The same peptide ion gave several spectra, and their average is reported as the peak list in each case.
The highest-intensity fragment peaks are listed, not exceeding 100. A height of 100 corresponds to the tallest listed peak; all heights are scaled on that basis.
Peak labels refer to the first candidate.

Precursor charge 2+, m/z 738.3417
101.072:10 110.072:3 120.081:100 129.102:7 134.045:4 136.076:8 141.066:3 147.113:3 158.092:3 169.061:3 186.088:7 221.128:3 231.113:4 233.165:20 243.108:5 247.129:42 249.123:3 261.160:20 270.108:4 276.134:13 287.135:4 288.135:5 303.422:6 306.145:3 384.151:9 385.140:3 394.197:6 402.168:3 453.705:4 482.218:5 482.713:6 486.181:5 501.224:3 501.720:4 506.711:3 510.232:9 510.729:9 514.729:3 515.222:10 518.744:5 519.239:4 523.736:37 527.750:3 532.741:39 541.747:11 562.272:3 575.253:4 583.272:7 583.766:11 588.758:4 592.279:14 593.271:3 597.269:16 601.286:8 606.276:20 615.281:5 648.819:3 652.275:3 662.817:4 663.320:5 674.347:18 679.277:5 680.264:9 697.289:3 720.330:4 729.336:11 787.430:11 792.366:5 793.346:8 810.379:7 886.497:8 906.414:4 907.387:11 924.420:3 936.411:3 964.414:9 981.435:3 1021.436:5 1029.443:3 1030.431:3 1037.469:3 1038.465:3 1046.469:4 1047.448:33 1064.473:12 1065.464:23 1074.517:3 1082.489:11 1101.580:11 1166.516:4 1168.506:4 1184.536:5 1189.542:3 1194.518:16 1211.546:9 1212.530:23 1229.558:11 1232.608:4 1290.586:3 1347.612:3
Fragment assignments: 134.045 [y1+], 247.129 [y2+], 394.197 [y3+], 1074.517 [y10+], 1189.542 [y11+], 1290.586 [y12+], 1347.612 [y13+], 186.088 [b2+], 287.135 [b3+], 402.168 [b4+], 697.289 [b7+], 810.379 [b8+], 924.420 [b9+], 981.435 [b10+], 1082.489 [b11+], 541.747 [b11++], 1229.558 [b12+], 615.281 [b12++], 169.061 [b2-NH3+], 270.108 [b3-NH3+], 384.151 [b4-H2O+], 385.140 [b4-NH3+], 486.181 [b5-NH3+], 679.277 [b7-H2O+], 680.264 [b7-NH3+], 792.366 [b8-H2O+], 793.346 [b8-NH3+], 906.414 [b9-H2O+], 907.387 [b9-NH3+], 453.705 [b9-H2O++], 964.414 [b10-NH3+], 482.218 [b10-H2O++], 482.713 [b10-NH3++], 1064.473 [b11-H2O+], 1065.464 [b11-NH3+], 532.741 [b11-H2O++], 1211.546 [b12-H2O+], 1212.530 [b12-NH3+], 606.276 [b12-H2O++], 662.817 [b13-H2O++], 663.320 [b13-NH3++], 101.072 [a1+], 158.092 [a2+], 729.336 [p-H2O++], 221.128 [int(TF-CO)], 231.113 [int(TF-H2O)], 233.165 [int(FL-CO)], 249.123 [int(TF)], 261.160 [int(FL)], 288.135 [int(GTF-H2O)], 306.145 [int(GTF)], 110.072 [H immonium], 120.081 [F immonium]
Candidates, best first:
#1 QGTDTGHLNGTFLD, secure, 99%
Monoisotopic mass: 1474.6688 Da | Matched intensity: 61%

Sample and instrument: The sample comes from Escherichia coli. Peptide fragmentation: HCD.